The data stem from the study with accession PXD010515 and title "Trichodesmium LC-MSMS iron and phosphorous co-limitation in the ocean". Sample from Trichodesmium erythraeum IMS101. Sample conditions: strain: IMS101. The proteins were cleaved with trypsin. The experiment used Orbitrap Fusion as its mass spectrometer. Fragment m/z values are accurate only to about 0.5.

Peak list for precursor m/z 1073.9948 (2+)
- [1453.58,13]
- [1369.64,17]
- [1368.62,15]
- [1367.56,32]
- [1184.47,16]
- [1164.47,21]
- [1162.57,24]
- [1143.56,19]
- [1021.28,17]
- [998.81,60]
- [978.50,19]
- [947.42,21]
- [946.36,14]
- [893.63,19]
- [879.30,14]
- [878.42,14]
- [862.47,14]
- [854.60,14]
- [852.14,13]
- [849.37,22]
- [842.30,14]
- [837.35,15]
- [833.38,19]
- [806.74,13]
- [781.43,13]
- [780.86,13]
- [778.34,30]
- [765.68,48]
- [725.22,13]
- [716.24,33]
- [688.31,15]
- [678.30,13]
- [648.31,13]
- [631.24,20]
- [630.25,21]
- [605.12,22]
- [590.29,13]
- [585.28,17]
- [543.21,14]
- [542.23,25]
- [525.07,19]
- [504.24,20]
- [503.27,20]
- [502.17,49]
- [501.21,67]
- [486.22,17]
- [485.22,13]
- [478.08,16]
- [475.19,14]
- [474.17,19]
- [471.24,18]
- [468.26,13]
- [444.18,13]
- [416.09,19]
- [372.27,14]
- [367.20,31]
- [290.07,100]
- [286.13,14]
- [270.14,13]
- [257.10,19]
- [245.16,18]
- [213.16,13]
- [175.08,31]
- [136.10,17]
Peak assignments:
* 175.08 = y1
* 290.07 = y2
* 471.24 = b5-H2O
* 485.22 = y4-NH3
* 631.24 = y5
* 778.34 = y6
* 837.35 = b9
* 879.30 = y7
* 978.50 = y8
* 1367.56 = y12
* 1368.62 = y12+i
* 1369.64 = b14
What it could be:
1) GIFNGGFSGFGQVTFEPN(+0.98)DR, probability 0.90
PTMs: deamidation on N18; Elemental formula: C97H135N25O31; Theoretical neutral mass: 2145.9756 Da; Precursor error: -0.2 ppm; Share of listed intensity explained: 24%; Cleavages seen: 8 of 19; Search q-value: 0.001; Taxon: Trichodesmium erythraeum; Precursor neutral mass: 2145.975 Da; Residues whose order the peaks leave open: G1-S8, F10-Q12, E16-N18